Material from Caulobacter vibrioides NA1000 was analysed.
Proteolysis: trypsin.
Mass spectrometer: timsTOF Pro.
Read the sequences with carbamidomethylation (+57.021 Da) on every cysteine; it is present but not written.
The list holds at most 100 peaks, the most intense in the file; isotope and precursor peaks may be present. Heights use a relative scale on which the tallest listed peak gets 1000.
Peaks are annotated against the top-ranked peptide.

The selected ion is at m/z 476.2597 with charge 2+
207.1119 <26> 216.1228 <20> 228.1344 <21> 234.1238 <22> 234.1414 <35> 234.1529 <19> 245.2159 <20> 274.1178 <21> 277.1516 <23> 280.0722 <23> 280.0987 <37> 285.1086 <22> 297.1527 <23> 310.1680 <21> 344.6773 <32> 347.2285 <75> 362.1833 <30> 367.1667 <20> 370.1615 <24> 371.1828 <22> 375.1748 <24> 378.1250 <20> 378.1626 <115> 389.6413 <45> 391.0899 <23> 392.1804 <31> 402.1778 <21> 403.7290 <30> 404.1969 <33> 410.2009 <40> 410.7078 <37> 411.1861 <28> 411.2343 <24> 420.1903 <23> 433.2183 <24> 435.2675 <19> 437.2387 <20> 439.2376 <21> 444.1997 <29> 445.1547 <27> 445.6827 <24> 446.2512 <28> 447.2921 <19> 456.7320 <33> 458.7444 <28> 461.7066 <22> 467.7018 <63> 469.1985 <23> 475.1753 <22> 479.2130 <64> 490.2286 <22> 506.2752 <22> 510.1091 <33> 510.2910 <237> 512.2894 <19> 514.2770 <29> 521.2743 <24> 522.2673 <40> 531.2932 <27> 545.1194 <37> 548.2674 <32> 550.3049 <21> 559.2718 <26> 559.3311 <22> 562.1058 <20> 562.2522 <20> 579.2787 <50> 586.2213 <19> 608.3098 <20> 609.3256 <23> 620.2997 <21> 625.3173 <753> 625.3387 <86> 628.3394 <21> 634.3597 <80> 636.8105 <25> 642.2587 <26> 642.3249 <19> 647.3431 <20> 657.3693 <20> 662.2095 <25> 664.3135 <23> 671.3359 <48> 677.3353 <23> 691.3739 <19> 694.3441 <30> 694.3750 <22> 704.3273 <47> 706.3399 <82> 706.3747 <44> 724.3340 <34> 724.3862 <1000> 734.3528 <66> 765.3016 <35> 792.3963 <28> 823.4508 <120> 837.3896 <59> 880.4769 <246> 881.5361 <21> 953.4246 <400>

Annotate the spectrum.
228.1344	b3+
234.1414	y2+
277.1516	internal YL
347.2285	y3+
378.1626	internal VDY
392.1804	internal DYL
479.2130	internal DYLS
510.2910	y4+
625.3173	y5+
706.3747	y6-H2O+
724.3862	y6+
823.4508	y7+
880.4769	y8+

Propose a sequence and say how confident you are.
1. AGVVDYLSK (99%)